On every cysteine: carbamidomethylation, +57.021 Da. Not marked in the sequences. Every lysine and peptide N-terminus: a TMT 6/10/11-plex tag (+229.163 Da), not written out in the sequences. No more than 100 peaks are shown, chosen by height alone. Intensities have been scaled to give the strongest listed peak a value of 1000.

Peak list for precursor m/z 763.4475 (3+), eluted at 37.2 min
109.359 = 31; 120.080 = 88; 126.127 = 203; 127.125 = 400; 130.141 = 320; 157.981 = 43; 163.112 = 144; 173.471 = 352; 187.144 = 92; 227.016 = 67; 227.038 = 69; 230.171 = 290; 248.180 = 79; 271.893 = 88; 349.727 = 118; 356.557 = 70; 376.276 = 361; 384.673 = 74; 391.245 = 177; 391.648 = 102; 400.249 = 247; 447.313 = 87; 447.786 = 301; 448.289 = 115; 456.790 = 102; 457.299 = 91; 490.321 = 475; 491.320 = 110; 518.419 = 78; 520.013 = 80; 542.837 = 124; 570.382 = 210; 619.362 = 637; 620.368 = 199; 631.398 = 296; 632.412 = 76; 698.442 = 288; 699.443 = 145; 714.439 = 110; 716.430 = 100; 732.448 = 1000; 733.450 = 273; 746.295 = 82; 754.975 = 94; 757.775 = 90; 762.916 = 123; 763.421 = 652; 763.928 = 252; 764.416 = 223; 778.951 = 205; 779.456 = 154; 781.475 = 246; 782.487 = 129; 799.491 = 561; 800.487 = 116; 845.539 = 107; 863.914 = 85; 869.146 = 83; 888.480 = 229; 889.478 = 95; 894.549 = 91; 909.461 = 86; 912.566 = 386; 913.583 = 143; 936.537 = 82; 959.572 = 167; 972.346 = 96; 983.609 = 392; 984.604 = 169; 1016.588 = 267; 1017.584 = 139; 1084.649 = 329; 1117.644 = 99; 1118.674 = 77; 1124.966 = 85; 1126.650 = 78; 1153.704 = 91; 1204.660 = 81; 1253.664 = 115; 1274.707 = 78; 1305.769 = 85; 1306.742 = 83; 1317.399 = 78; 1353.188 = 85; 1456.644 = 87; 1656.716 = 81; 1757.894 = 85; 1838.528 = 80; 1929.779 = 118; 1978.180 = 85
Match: NLLQTLATSTGNILENK
Posterior probability: 99%
Alternative assignments: none close
Mods: only the fixed ones; Elemental formula: C94[13C]8H176N24[15N]2O32; Theoretical neutral mass: 2287.3153 Da; Error: +2.3 ppm; Matched intensity: 52%; Bond coverage: 15 of 16; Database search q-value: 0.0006; Order not shown by the fragments: N1-L2
What each peak is:
tag reporter	126.127
tag reporter	127.125
tag reporter	130.141
whole tag	230.171
y1	376.276
b2	457.299
y2	490.321
y2 M+1	491.320
b3	570.382
y3	619.362
y3 M+1	620.368
b4	698.442
b4 M+1	699.443
y4-H2O	714.439
y4	732.448
y4 M+1	733.450
precursor-NH3^3	757.775
b5-H2O	781.475
b5	799.491
y5	845.539
b6-H2O	894.549
b6	912.566
y6	959.572
b7	983.609
b7 M+1	984.604
y7	1016.588
y7 M+1	1017.584
b8	1084.649
y8	1117.644
y9	1204.660

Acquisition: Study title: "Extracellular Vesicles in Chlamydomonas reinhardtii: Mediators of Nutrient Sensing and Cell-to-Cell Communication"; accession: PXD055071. The sample was sourced from Chlamydomonas reinhardtii. The protein sample was treated with trypsin for digestion. Instrument: Orbitrap Fusion (fragmentation by HCD).